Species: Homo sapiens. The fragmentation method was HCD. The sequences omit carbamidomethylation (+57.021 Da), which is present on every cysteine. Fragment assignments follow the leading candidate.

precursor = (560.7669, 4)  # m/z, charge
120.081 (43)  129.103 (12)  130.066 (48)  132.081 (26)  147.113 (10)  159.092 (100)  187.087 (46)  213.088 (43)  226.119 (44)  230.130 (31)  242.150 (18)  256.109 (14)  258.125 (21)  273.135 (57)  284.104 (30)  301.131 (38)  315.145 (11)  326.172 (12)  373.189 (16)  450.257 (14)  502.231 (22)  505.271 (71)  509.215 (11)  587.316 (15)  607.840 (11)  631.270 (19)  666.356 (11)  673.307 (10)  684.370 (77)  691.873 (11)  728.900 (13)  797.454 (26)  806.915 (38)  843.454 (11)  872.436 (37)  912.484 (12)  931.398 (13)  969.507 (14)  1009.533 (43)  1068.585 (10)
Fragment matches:
y1+ +K	147.113
y4+ +TTT	450.257
y5+ +H	587.316
y6+ +P	684.370
y7+ +L	797.454
y8+ +D	912.484
y9+ +P	1009.533
y9++	505.271
b2+ +NW	301.131
b5+ +PQF	673.307
b7+ +EE	931.398
y1-H2O+	129.103
y6-H2O+	666.356
b2-NH3+	284.104
b4-NH3+	509.215
a2+	273.135
PD internal	213.088
PQ internal	226.119
PDL internal	326.172
PQF internal	373.189
PQFE internal	502.231
PQFEE internal	631.270
immonium F	120.081
immonium W	159.092
Top candidate: NWPQFEEWNPDLPHTTTK - almost certain, 99%
Modifications: none | Precursor error: +2.3 ppm | Explained intensity: 67% | Observed mass: 2239.038 Da | Order not fixed by the main ion series: N1-W2, P3-F5, W8-N9